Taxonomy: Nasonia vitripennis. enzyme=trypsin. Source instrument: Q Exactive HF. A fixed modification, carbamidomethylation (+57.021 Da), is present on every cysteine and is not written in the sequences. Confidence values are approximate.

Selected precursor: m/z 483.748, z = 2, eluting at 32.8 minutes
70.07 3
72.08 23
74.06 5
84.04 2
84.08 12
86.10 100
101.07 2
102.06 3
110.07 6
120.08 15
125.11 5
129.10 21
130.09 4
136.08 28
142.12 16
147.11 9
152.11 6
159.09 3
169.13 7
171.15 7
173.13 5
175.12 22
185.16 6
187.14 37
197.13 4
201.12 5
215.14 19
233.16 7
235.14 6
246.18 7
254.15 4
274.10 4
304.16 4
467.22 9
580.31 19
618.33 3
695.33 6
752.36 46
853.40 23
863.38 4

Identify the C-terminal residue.
Arginine, R.

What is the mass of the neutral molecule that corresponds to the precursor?
965.481 Da, calculated as (m/z − 1.00728) × 2.

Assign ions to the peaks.
74.06: immonium T | 84.04: immonium E-H2O | 86.10: immonium L/I | 102.06: immonium E | 136.08: immonium Y | 175.12: y1 | 187.14: a2 | 197.13: b2-H2O | 215.14: b2 | 254.15: b3-H2O | 274.10: internal TGD | 304.16: y2 | 467.22: y3 | 580.31: y4 | 695.33: y5 | 752.36: y6 | 853.40: y7

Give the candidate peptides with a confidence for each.
LTGDLYER (confidence 99%)

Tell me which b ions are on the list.
b2.

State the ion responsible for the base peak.
The ion immonium L/I gives the peak at m/z 86.10; it corresponds to the immonium ion of leucine or isoleucine.

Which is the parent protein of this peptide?
Hypoxia up-regulated protein 1 (A0A7M7H442), residues 755 to 762; number of other genes with the same peptide: 2.